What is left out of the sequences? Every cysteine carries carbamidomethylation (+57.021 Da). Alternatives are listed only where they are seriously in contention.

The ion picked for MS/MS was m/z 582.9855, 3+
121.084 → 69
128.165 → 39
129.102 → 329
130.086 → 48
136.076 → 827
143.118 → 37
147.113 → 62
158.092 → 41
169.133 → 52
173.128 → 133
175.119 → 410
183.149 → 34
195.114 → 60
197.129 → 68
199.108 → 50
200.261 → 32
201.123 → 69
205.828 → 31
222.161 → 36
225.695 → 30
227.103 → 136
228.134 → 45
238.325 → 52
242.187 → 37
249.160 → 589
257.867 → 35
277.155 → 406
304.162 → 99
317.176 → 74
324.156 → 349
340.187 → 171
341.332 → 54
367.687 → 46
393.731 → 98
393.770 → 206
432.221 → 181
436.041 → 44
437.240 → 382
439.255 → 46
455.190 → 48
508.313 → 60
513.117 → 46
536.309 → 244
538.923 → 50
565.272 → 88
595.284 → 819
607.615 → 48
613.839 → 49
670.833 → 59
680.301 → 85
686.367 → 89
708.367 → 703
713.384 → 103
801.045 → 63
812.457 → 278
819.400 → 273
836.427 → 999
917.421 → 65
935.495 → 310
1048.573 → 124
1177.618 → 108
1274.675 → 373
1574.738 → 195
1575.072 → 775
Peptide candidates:
1. LYVPPELVQIYQER - high
Mods: none | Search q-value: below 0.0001 | Order taken from the database: L1-Y2
Interpreted peaks: imm. Y = 136.076; y1-NH3 = 158.092; int VP-CO = 169.133; y1 = 175.119; int PP = 195.114; int VP = 197.129; int PE-CO = 199.108; int PE = 227.103; int VQ = 228.134; a2 = 249.160; b2 = 277.155; y2 = 304.162; int PPE = 324.156; int PEL = 340.187; y3 = 432.221; int PPEL = 437.240; int PELV = 439.255; int PPELV = 536.309; y4 = 595.284; y11++ = 686.367; y5 = 708.367; b7 = 812.457; y6-NH3 = 819.400; y6 = 836.427; y7 = 935.495; y8 = 1048.573; y9 = 1177.618; y10 = 1274.675

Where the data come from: Origin (species): Schistosoma mansoni. The sample: material: esophageal fragment; time: adult, 45 days after mouse infection. The digest was prepared with trypsin.